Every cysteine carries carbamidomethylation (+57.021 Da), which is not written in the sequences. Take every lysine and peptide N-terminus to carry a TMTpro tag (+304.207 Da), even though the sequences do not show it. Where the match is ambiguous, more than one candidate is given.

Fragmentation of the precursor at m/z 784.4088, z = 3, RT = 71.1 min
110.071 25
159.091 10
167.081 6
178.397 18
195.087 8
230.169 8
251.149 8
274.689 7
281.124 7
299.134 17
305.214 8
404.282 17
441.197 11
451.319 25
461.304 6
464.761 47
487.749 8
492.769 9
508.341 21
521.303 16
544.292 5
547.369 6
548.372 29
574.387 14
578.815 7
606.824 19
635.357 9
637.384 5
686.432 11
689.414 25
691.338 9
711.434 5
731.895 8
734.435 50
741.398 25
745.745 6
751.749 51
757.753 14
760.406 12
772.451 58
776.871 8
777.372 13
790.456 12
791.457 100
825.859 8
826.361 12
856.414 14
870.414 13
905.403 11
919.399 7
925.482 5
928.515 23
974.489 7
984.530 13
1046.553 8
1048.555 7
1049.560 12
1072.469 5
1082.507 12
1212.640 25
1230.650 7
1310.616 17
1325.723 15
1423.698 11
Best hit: VGIDT(ph)PDIDIHGPEGK
Certainty: 99%
Precursor mass error: -0.9 ppm
Protein: Neuroblast differentiation-associated protein AHNAK (AHNAK, Q09666)
Location: 4560-4575
Organism: Homo sapiens
Measured neutral mass: 2350.205 Da
Peak identities: {"y1": 451.319, "y2": 508.341, "y3": 637.384, "y4": 734.435, "y5": 791.457, "y6": 928.515, "y6²⁺": 464.761, "y7²⁺": 521.303, "y8²⁺": 578.815, "y9²⁺": 635.357, "y11²⁺": 741.398, "b1": 404.282, "b2": 461.304, "b3": 574.387, "b4": 689.414, "b7": 1082.507, "b9": 1310.616, "b10": 1423.698, "y15-H3PO4²⁺": 925.482, "b5-H3PO4": 772.451, "b7-H3PO4": 984.530, "b9-H3PO4": 1212.640, "b10-H3PO4": 1325.723, "b11-H3PO4²⁺": 731.895, "b12-H3PO4²⁺": 760.406, "prec-H3PO4³⁺": 751.749, "int(HG)": 195.087, "int(IH)": 251.149, "int(PDID)": 441.197, "int(PDIDIH)": 691.338, "imm. H": 110.071, "tag ion": 305.214}

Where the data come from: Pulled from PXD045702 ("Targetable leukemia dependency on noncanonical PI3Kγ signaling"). Sample source (organism): Homo sapiens. Peptides were generated by digestion with trypsin. Recorded with HCD fragmentation (instrument: Orbitrap Fusion Lumos).